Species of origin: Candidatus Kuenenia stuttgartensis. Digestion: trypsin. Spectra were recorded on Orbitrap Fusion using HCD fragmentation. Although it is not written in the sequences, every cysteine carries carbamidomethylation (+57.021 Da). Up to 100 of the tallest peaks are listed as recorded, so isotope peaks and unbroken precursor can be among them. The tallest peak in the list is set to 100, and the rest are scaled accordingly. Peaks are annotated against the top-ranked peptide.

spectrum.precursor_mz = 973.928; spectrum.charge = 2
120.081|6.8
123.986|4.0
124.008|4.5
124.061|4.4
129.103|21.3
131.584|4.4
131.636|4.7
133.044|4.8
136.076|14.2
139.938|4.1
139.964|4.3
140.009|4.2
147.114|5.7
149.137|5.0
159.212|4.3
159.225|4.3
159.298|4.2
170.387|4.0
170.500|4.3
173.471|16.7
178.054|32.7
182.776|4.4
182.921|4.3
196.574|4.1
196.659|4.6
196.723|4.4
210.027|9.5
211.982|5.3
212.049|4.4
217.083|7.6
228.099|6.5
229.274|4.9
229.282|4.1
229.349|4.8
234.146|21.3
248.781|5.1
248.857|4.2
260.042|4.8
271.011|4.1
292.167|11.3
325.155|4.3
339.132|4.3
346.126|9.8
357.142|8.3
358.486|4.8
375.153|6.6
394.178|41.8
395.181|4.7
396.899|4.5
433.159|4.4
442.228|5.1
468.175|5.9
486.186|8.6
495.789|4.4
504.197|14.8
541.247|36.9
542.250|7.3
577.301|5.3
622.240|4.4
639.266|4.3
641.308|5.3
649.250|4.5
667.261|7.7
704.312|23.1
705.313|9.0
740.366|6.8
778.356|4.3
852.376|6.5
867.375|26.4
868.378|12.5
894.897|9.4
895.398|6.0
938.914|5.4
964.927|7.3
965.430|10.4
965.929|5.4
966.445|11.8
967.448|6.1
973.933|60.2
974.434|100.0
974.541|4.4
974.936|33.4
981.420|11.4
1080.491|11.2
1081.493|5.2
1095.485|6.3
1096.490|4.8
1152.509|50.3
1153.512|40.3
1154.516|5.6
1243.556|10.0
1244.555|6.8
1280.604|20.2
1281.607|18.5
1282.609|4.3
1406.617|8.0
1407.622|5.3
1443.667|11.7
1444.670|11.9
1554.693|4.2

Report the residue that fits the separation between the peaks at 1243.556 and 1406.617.
The distance between the peaks is 163.061, which fits the residue mass of tyrosine (Y), 163.063.

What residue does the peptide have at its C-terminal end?
K = lysine.

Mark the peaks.
120.081 Imm-F, 129.103 y1-18, 133.044 Imm-C(cam), 136.076 Imm-Y, 147.114 y1, 217.083 internal-SE, 228.099 b3-18, 234.146 y2, 292.167 internal-YK, 346.126 internal-SEE, 357.142 b4-18, 375.153 b4, 394.178 y3, 395.181 y3 13C, 433.159 internal-SSEE, 486.186 b5-18, 504.197 b5, 541.247 y4, 542.250 y4 13C, 639.266 a6, 649.250 b6-18, 667.261 b6, 704.312 y5, 705.313 y5 13C, 852.376 b8, 867.375 y6, 868.378 y6 13C, 894.897 y14^2, 895.398 y14^2 13C, 964.927 prec-18^2, 965.430 prec-18^2 13C, 965.929 prec-18^2 13C2, 966.445 y7, 967.448 y7 13C, 973.933 prec^2, 974.434 prec^2 13C, 974.936 prec^2 13C2, 981.420 b9, 1080.491 b10, 1081.493 b10 13C, 1095.485 y8, 1096.490 y8 13C, 1152.509 y9, 1153.512 y9 13C, 1154.516 y9 13C2, 1243.556 b11, 1244.555 b11 13C, 1280.604 y10, 1281.607 y10 13C, 1282.609 y10 13C2, 1406.617 b12, 1407.622 b12 13C, 1443.667 y11, 1444.670 y11 13C, 1554.693 y12-18

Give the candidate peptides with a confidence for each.
ASSEEYKGEVYYFCSK - near certain, 99%

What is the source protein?
Exported protein (KsCSTR_31820, A0A6G7GSY7, Kuenenia stuttgartiensis), residues 77 to 92.

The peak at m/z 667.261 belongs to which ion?
m/z 667.261 = b6; the first 6 residues (ASSEEY), charge 1+.